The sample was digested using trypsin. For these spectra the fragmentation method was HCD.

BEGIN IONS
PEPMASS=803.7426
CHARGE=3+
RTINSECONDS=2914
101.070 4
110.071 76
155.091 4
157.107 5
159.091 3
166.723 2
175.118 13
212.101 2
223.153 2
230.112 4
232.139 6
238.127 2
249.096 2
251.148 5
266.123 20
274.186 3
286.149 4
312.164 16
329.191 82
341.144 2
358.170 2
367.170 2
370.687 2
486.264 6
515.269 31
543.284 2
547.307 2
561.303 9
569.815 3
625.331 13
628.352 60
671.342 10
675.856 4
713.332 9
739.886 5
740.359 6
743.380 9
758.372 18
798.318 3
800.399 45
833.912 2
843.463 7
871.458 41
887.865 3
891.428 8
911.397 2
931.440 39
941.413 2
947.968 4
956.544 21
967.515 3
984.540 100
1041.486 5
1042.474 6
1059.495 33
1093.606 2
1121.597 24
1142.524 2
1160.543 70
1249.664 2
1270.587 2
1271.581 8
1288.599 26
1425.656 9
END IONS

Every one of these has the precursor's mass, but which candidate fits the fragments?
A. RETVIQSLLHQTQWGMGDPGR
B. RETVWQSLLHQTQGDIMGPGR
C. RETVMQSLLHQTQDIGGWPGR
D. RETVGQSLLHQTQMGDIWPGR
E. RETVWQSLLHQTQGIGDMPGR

The answer is D. Matching b and y ions: 5 for A, 6 for B, 7 for C, 29 for D and 6 for E.

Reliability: 0.99
Fragment matches: imm. Q (101.070) | imm. H (110.071) | y1-H2O (157.107) | imm. W (159.091) | y1 (175.118) | int QT-H2O (212.101) | int LH-CO (223.153) | int QT (230.112) | y2 (232.139) | int HQ-CO (238.127) | int LH (251.148) | int HQ (266.123) | b2 (286.149) | y3-NH3 (312.164) | y3 (329.191) | int QTQ (358.170) | int HQT (367.170) | b7-H2O 2+ (370.687) | b4 (486.264) | y4 (515.269) | b5 (543.284) | b10 2+ (561.303) | b11 2+ (625.331) | y5 (628.352) | b6 (671.342) | b12 2+ (675.856) | y12 2+ (713.332) | b13 2+ (739.886) | b7-H2O (740.359) | y6 (743.380) | b7 (758.372) | y7 (800.399) | b15 2+ (833.912) | a8 (843.463) | b8 (871.458) | b16 2+ (891.428) | y8 (931.440) | b17 2+ (947.968) | a9 (956.544) | b9-NH3 (967.515) | b9 (984.540) | y9-H2O (1041.486) | y9-NH3 (1042.474) | y9 (1059.495) | a10 (1093.606) | b10 (1121.597) | y10-H2O (1142.524) | y10 (1160.543) | b11 (1249.664) | y11-H2O (1270.587) | y11-NH3 (1271.581) | y11 (1288.599) | y12 (1425.656)